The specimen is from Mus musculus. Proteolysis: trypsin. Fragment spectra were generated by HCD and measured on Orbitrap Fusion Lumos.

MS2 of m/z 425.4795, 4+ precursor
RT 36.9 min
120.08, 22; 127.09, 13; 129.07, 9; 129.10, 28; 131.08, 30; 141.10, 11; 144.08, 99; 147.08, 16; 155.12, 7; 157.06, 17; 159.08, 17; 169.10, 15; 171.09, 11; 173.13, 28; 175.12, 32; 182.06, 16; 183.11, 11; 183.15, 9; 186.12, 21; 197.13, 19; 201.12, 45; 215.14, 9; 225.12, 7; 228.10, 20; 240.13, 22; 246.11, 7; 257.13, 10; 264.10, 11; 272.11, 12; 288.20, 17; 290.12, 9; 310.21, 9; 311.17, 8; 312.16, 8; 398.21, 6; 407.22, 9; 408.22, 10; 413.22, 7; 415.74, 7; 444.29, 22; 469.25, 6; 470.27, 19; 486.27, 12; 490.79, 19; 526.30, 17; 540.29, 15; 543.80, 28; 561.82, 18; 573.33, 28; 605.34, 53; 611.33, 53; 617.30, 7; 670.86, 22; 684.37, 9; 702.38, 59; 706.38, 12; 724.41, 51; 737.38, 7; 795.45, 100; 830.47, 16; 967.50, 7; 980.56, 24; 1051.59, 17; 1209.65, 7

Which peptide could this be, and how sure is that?
LSSAMSAAK(cam)AIADHIR, 0.90

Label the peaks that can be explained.
ion	m/z
y1	175.12
y2	288.20
y4	540.29
y5	611.33
y6	724.41
y7	795.45
y8	980.56
y8++	490.79
y9	1051.59
y9++	526.30
y10++	561.82
y11++	605.34
y12++	670.86
y13++	706.38
b2	201.12
b2-H2O	183.11
a2	173.13
int SA-CO	131.08
int SA	159.08
int SSA-H2O	228.10
int SSA	246.11
int SAM-H2O	272.11
int SAM	290.12

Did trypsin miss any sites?
None were missed.

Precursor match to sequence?
Theory gives m/z 425.4793; the error is then +0.4 ppm.

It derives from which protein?
Malate dehydrogenase, cytoplasmic (Mdh1, P14152), residues 240 to 255.

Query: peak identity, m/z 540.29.
m/z 540.29: y4, the last 4 residues (DHIR), charge 1+.